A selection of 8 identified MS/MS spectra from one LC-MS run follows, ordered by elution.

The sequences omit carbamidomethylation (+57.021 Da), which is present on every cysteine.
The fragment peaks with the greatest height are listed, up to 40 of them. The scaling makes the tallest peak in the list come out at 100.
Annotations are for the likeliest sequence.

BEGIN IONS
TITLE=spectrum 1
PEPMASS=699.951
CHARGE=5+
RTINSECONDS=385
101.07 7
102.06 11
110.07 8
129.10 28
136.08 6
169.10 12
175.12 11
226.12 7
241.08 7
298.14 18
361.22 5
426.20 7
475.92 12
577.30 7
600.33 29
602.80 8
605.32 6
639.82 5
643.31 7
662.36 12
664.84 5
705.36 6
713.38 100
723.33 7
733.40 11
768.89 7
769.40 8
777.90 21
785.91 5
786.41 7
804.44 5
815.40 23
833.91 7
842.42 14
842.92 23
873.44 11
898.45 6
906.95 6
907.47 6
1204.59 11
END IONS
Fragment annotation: imm(Q) at 101.07, imm(E) at 102.06, internal PA at 169.10, y1 at 175.12, internal PEA at 298.14, y3 at 361.22, y13³⁺ at 475.92, y5 at 577.30, y11²⁺ at 600.33, y12²⁺ at 664.84, y6 at 705.36, y13²⁺ at 713.38, y14-H2O²⁺ at 768.89, y14-NH3²⁺ at 769.40, y14²⁺ at 777.90, b15²⁺ at 785.91, b15²⁺ iso1 at 786.41, b16-H2O²⁺ at 833.91, y15²⁺ at 842.42, b16²⁺ at 842.92, y8 at 873.44, b17-NH3²⁺ at 898.45, b17²⁺ at 906.95, b25³⁺ at 907.47
Call: KATQVGEKTPKDESANQEEPEARVPAQSESVR, probability 90%
Formula: C144H239N45O56

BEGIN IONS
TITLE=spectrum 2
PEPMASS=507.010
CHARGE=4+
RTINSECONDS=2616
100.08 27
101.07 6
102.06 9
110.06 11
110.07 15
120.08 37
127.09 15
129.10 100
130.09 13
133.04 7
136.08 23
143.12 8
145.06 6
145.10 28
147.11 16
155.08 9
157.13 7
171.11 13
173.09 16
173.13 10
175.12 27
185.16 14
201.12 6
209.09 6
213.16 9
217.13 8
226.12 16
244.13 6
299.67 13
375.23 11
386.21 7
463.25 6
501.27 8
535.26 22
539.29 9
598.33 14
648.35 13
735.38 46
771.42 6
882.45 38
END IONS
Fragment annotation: imm(F) at 120.08, imm(C(cam)) at 133.04, a2 at 145.10, b2-H2O at 155.08, b2 at 173.09, y1 at 175.12, y3 at 375.23, y4 at 535.26, y5 at 648.35, y6 at 735.38, y7 at 882.45
Call: ATSGDKLNNNKFSLCSIR, probability 90%
Formula: C84H141N27O29S

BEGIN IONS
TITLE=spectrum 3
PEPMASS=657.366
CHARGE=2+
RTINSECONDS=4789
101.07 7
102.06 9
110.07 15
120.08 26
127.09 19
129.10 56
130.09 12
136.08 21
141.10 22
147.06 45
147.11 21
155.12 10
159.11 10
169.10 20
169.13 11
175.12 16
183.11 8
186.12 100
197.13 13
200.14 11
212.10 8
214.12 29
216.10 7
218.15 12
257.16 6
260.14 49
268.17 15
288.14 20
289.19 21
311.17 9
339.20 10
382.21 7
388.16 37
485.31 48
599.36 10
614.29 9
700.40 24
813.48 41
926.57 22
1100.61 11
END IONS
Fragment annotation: y1-H2O at 129.10, y1-NH3 at 130.09, y1 at 147.11, y2-H2O at 200.14, y2 at 218.15, internal PVA at 268.17, y3 at 289.19, internal NPV at 311.17, internal PVAA at 339.20, internal NPVA at 382.21, b3 at 388.16, y5 at 485.31, y6 at 599.36, y7 at 700.40, y8 at 813.48, y9 at 926.57
Call: [Carbamyl]-NVMILTNPVAAK, probability 99%
Formula: C57H100N16O17S

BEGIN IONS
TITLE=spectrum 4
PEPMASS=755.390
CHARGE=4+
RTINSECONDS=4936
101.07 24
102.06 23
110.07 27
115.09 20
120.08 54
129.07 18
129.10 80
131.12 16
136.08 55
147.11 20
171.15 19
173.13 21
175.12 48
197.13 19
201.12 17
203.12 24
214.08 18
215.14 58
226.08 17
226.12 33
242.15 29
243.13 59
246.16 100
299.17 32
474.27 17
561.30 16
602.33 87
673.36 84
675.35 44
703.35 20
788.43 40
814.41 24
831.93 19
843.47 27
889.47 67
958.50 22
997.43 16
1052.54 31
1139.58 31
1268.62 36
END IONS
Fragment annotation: imm(Q) at 101.07, imm(E) at 102.06, imm(Y) at 136.08, y1 at 175.12, b3-H2O at 214.08, internal GLA at 242.15, y2 at 246.16, internal GLAG at 299.17, y4 at 474.27, y6 at 602.33, y7 at 673.36, b15²⁺ at 831.93, y9 at 843.47, y10 at 958.50
Call: GSSLADQRKEVKYEAPQATDGLAGALDAR via the M+1 peak, probability 90%
Formula: C127H209N39O46

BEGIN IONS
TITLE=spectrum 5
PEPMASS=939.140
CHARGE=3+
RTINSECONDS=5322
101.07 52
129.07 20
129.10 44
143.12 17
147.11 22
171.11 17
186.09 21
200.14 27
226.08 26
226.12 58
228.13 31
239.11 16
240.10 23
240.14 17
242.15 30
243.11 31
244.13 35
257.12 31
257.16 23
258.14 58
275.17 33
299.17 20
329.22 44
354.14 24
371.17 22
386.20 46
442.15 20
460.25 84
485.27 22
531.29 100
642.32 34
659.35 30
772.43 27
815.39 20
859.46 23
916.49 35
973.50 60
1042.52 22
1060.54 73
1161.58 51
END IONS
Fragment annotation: imm(Q) at 101.07, internal AG at 129.07, y1-H2O at 129.10, internal GL-CO at 143.12, y1 at 147.11, internal GL at 171.11, internal QG at 186.09, internal LN-CO at 200.14, b3-H2O at 226.12, internal LN at 228.13, internal LQ at 242.15, internal QN at 243.11, b3 at 244.13, internal QQ at 257.12, y2-H2O at 257.16, y2-NH3 at 258.14, y2 at 275.17, internal GLQ at 299.17, internal QQN at 371.17, y3-NH3 at 386.20, y4 at 460.25, b5 at 485.27, y5 at 531.29, y6-NH3 at 642.32, y6 at 659.35, y7 at 772.43, b9 at 815.39, y8 at 859.46, y9 at 916.49, y10 at 973.50, b11 at 1042.52, y11 at 1060.54, y12 at 1161.58
Call: VSGLQGSDALNIQQNQTSGGSLQAGQQK via the M+1 peak, probability 90%
Formula: C114H192N38O45

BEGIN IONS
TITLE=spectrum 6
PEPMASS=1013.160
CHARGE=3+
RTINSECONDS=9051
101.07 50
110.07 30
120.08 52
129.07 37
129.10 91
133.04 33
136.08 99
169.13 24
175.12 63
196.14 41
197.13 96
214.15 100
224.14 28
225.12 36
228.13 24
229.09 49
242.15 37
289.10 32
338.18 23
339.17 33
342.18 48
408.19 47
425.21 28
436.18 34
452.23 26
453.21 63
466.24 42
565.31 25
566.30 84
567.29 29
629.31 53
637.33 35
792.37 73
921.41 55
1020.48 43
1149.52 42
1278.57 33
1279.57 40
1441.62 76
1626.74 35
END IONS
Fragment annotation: a1 at 101.07, imm(C(cam)) at 133.04, imm(Y) at 136.08, y1 at 175.12, a2 at 214.15, b2-H2O at 224.14, b2-NH3 at 225.12, internal LN at 228.13, internal NN at 229.09, b2 at 242.15, internal CQ at 289.10, b3-H2O at 338.18, b3-NH3 at 339.17, internal LNN at 342.18, b4-H2O at 452.23, b4-NH3 at 453.21, y3 at 466.24, b5-H2O at 565.31, b5-NH3 at 566.30, y4 at 629.31, b6-NH3 at 637.33, y5 at 792.37, y6 at 921.41, y7 at 1020.48, y8 at 1149.52, y9 at 1278.57, y9 iso1 at 1279.57, y10 at 1441.62, y12 at 1626.74
Call: QLNNLALLCQNQGKYEEVEYYYQR via the M+1 peak, probability 90%
Formula: C134H202N36O43S

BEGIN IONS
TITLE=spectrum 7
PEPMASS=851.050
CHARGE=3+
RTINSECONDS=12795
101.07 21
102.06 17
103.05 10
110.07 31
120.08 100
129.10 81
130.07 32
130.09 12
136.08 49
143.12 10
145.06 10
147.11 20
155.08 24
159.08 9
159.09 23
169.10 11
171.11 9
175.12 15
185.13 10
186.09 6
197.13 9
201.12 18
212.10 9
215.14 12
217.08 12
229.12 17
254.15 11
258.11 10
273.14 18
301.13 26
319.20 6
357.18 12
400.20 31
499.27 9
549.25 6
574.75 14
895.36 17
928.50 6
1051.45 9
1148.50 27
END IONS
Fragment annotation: imm(Q) at 101.07, imm(E) at 102.06, imm(F) at 120.08, y1-H2O at 129.10, y1-NH3 at 130.09, internal SG at 145.06, y1 at 147.11, internal PG at 155.08, imm(W) at 159.09, internal GQ at 186.09, y2-NH3 at 201.12, internal ES at 217.08, internal VE at 229.12, internal PGV at 254.15, internal EQ at 258.11, a2 at 273.14, b2 at 301.13, y3 at 319.20, internal VEQ at 357.18, b3 at 400.20, b4 at 499.27, y5 at 549.25, y10²⁺ at 574.75, y7 at 895.36, y9 at 1051.45, y10 at 1148.50
Call: NWVVEQVESGQFPGVCWDDTAK, probability 90%
Formula: C113H163N29O37S

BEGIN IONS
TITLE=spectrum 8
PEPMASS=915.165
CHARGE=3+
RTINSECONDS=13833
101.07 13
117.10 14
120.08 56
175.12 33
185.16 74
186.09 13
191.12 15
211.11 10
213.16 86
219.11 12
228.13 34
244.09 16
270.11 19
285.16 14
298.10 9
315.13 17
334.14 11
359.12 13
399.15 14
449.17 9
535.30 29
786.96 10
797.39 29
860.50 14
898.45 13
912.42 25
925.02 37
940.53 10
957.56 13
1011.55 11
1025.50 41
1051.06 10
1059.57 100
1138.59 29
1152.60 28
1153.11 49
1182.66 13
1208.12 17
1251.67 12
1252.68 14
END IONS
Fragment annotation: imm(Q) at 101.07, imm(F) at 120.08, y1 at 175.12, a2 at 185.16, internal QG at 186.09, b2 at 213.16, internal VQ at 228.13, internal PGD at 270.11, internal VQG at 285.16, internal QGE at 315.13, internal EPGD at 399.15, internal GDEF at 449.17, y14²⁺ at 786.96, y15²⁺ at 860.50, y16²⁺ at 925.02, y9-NH3 at 940.53, y9 at 957.56, y19-NH3²⁺ at 1051.06, y19²⁺ at 1059.57, y21²⁺ at 1152.60, y21²⁺ iso1 at 1153.11, y11-NH3 at 1182.66, y22-NH3²⁺ at 1208.12
Call: IVVQGEPGDEFFIILEGSAAVLQRR, probability 90%
Formula: C124H199N33O37

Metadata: Biological source: Homo sapiens. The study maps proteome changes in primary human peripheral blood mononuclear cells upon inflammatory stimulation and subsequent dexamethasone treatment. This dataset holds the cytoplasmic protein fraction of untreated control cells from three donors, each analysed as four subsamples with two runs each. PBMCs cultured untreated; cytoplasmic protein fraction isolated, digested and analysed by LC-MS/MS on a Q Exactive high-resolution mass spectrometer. Experimental condition: material: peripheral blood mononuclear cells; treatment: untreated control; extract: cytoplasmic proteins; method: LC-MS/MS, Q Exactive. The digest was prepared with trypsin. These are HCD spectra.